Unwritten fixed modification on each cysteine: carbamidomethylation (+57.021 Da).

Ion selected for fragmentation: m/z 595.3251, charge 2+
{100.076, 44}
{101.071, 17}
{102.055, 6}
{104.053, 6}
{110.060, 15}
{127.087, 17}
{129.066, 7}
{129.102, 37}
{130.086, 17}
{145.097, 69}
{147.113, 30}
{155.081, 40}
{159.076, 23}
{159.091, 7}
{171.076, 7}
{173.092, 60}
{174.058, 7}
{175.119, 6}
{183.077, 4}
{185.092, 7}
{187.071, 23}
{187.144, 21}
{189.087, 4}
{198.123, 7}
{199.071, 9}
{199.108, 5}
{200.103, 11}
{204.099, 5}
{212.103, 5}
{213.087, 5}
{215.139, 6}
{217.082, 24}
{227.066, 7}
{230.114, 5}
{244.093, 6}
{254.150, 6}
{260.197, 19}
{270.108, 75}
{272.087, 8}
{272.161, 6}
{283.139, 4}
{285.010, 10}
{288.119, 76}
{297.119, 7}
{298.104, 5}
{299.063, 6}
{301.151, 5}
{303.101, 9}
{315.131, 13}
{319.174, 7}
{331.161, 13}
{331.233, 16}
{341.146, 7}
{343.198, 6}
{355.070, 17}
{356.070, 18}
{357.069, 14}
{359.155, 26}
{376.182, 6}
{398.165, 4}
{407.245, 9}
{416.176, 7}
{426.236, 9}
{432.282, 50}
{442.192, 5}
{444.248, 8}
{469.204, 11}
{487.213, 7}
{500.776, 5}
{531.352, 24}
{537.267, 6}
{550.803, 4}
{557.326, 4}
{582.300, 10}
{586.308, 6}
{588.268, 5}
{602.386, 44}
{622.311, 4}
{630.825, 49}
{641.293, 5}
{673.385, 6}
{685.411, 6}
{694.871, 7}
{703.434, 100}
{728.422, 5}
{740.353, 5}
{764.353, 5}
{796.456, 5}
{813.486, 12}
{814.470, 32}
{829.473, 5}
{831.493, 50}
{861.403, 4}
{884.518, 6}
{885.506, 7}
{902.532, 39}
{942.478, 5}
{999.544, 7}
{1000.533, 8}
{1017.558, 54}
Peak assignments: 147.11 is y1 +K, 260.20 is y2 +L, 331.23 is y3 +A, 432.28 is y4 +T, 531.35 is y5 +V, 602.39 is y6 +A, 703.43 is y7 +T, 831.49 is y8 +Q, 902.53 is y9 +A, 1017.56 is y10 +D, 173.09 is b2 +AT, 288.12 is b3 +D, 359.16 is b4 +A, 487.21 is b5 +Q, 588.27 is b6 +T, 129.10 is y1-H2O, 130.09 is y1-NH3, 813.49 is y8-H2O, 814.47 is y8-NH3, 407.25 is y8-H2O²⁺, 884.52 is y9-H2O, 885.51 is y9-NH3, 999.54 is y10-H2O, 1000.53 is y10-NH3, 550.80 is y11-H2O²⁺, 155.08 is b2-H2O, 270.11 is b3-H2O, 341.15 is b4-H2O, 469.20 is b5-H2O, 641.29 is b7-H2O, 740.35 is b8-H2O, 145.10 is a2, 331.16 is a4, 159.08 is int. DA-CO, 187.07 is int. DA, 189.09 is int. TD-CO, 199.07 is int. TD-H2O, 200.10 is int. AQ, 212.10 is int. QT-H2O, 217.08 is int. TD, 230.11 is int. QT, 254.15 is int. TAV-H2O, 272.16 is int. TAV, 283.14 is int. AQT-H2O, 301.15 is int. AQT, 315.13 is int. DAQ, 343.20 is int. AVTA, 416.18 is int. TDAQ, 101.07 is Q immonium
Rank 1: ATDAQTAVTALK
Confidence: 99%
Modified residues: none | Elemental formula: C50H88N14O19 | Precursor error: +0.5 ppm | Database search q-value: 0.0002

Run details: The digesting enzyme was trypsin. Instrument and fragmentation method: Q Exactive HF, HCD.